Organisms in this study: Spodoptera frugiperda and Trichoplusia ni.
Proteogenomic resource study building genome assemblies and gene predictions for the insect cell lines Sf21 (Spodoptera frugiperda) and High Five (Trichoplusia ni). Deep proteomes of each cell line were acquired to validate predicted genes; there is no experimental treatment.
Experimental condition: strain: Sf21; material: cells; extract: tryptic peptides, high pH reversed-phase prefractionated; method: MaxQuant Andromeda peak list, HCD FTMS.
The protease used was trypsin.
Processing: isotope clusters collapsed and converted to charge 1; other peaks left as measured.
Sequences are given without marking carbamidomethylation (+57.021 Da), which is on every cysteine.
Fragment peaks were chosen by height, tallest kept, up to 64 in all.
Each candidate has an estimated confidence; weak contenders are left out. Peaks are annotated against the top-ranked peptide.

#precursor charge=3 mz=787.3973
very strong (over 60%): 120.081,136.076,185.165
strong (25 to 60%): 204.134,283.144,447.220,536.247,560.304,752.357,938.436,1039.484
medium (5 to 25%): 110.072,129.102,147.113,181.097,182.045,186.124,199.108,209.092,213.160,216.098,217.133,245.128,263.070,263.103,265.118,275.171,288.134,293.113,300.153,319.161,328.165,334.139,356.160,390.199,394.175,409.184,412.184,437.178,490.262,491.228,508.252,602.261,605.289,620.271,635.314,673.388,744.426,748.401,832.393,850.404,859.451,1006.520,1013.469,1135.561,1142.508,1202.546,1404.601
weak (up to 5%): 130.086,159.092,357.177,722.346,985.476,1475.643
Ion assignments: y1 +K 147.113; y2 +G 204.134; y3 +D 319.161; y4 +A 390.199; y5 +G 447.220; y6 +L 560.304; y7 +L 673.388; y8 +A 744.426; y9 +D 859.451; y10 +F 1006.520; y11 +E 1135.561; b2 +VL 213.160; b7 748.401; y1-H2O 129.102; y1-NH3 130.086; y2-H2O 186.124; a2 185.165; int(SQ) 216.098; int(FD) 263.103; int(YE-CO) 265.118; int(YE) 293.113; int(DAL) 300.153; int(FDA) 334.139; int(LGAD) 357.177; int(PSDH) 437.178; int(PSDHV) 536.247; int(PSDHVV) 635.314; imm H 110.072; imm F 120.081; imm Y 136.076
Hits: {"VLPSDHVVSQYEFDALLGADGK": "99%"}
Chemical formula: C106H162N26O35; Precursor mass error: +0.2 ppm; Bond coverage: 13 of 21; Measured neutral mass: 2359.170 Da; Residues whose order the peaks leave open: V1-L2, P3-V7, V8-Y11